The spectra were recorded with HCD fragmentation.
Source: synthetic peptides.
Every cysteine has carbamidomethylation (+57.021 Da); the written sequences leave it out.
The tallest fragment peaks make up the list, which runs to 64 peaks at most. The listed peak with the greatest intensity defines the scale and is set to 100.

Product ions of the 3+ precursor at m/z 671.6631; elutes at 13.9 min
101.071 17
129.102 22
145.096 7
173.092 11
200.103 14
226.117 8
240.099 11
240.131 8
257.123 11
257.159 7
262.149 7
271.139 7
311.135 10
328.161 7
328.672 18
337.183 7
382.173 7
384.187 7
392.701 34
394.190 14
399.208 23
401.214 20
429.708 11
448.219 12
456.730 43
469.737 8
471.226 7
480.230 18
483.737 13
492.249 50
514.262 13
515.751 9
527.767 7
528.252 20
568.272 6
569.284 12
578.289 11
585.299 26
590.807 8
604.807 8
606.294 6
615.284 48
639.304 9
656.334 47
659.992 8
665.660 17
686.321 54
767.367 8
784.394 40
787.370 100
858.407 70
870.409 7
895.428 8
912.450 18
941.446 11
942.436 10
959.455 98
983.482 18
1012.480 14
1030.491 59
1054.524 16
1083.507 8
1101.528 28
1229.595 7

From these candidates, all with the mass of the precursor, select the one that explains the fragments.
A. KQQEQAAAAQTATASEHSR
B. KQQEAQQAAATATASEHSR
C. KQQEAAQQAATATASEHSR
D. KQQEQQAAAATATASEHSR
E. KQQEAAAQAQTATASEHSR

C - KQQEAAQQAATATASEHSR.

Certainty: 0.99
Fragment assignments: 101.071 = imm Q | 145.096 = internal-AT-CO | 173.092 = internal-AT | 200.103 = internal-AQ | 240.131 = b2-NH3 | 257.123 = internal-QQ | 257.159 = b2 | 262.149 = y2 | 271.139 = internal-AAQ | 328.161 = internal-AQQ | 328.672 = b6++ | 384.187 = b7-NH3++ | 392.701 = b7++ | 394.190 = y7++ | 399.208 = y3 | 429.708 = y8++ | 448.219 = b8-NH3++ | 456.730 = b8++ | 471.226 = y9-H2O++ | 480.230 = y9++ | 483.737 = b9-NH3++ | 492.249 = b9++ | 514.262 = b4 | 515.751 = y10++ | 527.767 = b10++ | 528.252 = y4 | 568.272 = b5-NH3 | 569.284 = b11-H2O++ | 578.289 = b11++ | 585.299 = b5 | 604.807 = b12-H2O++ | 606.294 = y12-H2O++ | 615.284 = y5 | 639.304 = b6-NH3 | 656.334 = b6 | 665.660 = p-H2O+++ | 686.321 = y6 | 767.367 = b7-NH3 | 784.394 = b7 | 787.370 = y7 | 858.407 = y8 | 895.428 = b8-NH3 | 912.450 = b8 | 941.446 = y9-H2O | 942.436 = y9-NH3 | 959.455 = y9 | 983.482 = b9 | 1012.480 = y10-H2O | 1030.491 = y10 | 1054.524 = b10 | 1101.528 = y11 | 1229.595 = y12